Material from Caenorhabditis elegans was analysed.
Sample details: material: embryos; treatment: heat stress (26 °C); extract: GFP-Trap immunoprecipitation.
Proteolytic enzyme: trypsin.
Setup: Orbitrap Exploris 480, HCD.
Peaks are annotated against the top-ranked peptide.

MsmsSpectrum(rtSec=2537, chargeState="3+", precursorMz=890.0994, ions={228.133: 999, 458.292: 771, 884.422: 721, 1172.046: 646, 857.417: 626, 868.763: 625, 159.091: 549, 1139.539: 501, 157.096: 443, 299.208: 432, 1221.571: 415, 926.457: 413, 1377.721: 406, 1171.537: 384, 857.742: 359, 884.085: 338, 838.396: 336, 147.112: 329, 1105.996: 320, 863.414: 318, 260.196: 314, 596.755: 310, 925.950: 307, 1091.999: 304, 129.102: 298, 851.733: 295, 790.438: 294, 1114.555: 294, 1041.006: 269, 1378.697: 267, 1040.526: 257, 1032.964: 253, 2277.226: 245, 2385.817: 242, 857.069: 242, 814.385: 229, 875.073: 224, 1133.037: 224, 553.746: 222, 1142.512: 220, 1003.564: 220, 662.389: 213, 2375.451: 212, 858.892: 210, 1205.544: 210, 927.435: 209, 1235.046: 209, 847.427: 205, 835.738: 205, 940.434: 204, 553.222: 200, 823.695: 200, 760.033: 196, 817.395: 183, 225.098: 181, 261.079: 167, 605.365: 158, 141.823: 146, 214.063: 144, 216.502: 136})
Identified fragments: no ion series assigned
Matches: not identified